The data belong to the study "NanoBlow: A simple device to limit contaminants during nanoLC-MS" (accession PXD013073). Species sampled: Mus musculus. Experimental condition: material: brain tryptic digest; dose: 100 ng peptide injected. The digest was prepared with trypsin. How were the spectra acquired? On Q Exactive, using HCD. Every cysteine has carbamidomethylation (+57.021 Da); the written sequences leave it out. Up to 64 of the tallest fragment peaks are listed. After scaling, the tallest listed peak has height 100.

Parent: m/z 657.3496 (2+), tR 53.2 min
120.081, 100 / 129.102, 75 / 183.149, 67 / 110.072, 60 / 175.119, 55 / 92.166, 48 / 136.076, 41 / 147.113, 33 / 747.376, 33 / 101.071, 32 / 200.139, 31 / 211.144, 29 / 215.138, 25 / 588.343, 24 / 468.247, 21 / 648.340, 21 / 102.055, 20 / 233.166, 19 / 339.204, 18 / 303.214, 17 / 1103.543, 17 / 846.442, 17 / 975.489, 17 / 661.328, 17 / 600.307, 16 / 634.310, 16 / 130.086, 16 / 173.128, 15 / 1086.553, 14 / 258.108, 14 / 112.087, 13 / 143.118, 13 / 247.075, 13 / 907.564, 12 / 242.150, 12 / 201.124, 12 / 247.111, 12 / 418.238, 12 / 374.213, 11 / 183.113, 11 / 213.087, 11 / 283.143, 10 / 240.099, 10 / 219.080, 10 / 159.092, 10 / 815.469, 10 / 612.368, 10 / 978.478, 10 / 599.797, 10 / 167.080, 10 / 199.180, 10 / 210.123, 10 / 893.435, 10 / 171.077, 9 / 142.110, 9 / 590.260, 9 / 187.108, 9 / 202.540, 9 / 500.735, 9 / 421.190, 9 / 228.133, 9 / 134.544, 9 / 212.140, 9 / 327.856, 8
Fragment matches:
175.119  y1+ +R
374.213  y3+ +QA
634.310  y5+ +ME
747.376  y6+ +I
846.442  y7+ +V
975.489  y8+ +E
1103.543  y9+ +Q
211.144  b2+ +PL
339.204  b3+ +Q
468.247  b4+ +E
600.307  y10-NH3++
183.149  a2+
648.340  p-H2O++
101.071  Imm-Q
102.055  Imm-E
112.087  Imm-R-NH3
Sequence: PLQEVIMEQAR
Confidence: 99%
Mods: none; Precursor mass error: +2.8 ppm; Protein: Complex I intermediate-associated protein 30, mitochondrial (Ndufaf1, Q9CWX2); Taxon: Mus musculus; Order not shown by the fragments: P1-L2, M7-E8, Q9-A10